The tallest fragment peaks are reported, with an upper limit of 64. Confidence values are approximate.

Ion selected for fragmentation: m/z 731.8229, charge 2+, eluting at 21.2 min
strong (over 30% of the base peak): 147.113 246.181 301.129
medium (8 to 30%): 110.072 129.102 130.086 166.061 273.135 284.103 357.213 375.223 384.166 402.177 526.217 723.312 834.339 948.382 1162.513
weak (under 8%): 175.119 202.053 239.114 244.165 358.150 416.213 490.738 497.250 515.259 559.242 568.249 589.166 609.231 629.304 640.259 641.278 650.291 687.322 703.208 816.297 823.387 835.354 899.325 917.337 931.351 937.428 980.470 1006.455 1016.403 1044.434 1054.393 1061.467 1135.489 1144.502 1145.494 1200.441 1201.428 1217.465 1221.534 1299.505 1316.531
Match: YHTINGHNC[+47.9847]EVK (prob. 0.90)
Molecular formula: C60H91N19O22S | Calculated monoisotopic mass: 1461.6307 Da | Measured neutral mass: 1461.631 Da
Matched peaks: y1 = 147.113, y2 = 246.181, y3 = 375.223, y4 = 526.217, y5 = 640.259, y7 = 834.339, y8 = 948.382, y9 = 1061.467, y10 = 1162.513, y11^2+ = 650.291, b2 = 301.129, b3 = 402.177, b4 = 515.259, b5 = 629.304, b7 = 823.387, b8 = 937.428, b10 = 1217.465, b10^2+ = 609.231, b11 = 1316.531, y1-H2O = 129.102, y1-NH3 = 130.086, y3-H2O = 357.213, y8-NH3 = 931.351, y9-NH3 = 1044.434, y10-H2O = 1144.502, y10-NH3 = 1145.494, b3-H2O = 384.166, b4-H2O = 497.250, b10-NH3 = 1200.441, b11-NH3 = 1299.505, a2 = 273.135, p-NH3^2+ = 723.312, int HT = 239.114, Imm-H = 110.072

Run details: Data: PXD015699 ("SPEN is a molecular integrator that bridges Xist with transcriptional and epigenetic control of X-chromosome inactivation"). Taxon: Mus musculus. Sample details: material: nuclear extract; extract: GFP-trap immunoprecipitate. The sample was digested using trypsin. Instrument = Q Exactive HF-X; fragmentation = HCD.